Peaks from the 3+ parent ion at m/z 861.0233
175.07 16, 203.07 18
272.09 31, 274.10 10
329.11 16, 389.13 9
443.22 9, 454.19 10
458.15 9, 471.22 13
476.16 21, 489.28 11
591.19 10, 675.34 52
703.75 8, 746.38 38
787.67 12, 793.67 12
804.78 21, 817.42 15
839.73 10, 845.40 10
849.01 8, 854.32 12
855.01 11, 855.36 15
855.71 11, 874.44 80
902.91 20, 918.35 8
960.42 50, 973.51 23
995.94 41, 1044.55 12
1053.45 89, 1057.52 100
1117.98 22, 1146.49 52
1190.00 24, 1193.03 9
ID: DSSGEDADDEESHYAVGAAGESVQR, probability 99%
Share of listed intensity explained: 79% | Backbone bonds with an ion: 15 of 24 | Precursor neutral mass: 2580.048 Da | Residues the ladder does not order: D1-S2, E10-Y14, G20-E21, S22-R25
Fragment annotation:
489.28: y4+
675.34: y6+
746.38: y7+
817.42: y8+
874.44: y9+
973.51: y10+
1044.55: y11+
845.40: y16++
902.91: y17++
960.42: y18++
995.94: y19++
1053.45: y20++
1117.98: y21++
1146.49: y22++
1190.00: y23++
793.67: y23+++
203.07: b2+
476.16: b5+
591.19: b6+
804.78: b15++
854.32: b16++
918.35: b18++
272.09: b3-H2O+
329.11: b4-H2O+
458.15: b5-H2O+
175.07: a2+
855.36: prec-NH3+++
274.10: internal SGE
389.13: internal SGED

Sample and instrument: Recorded for this sample: run type: standard. Precursors were fragmented using HCD. Material: synthetic peptides.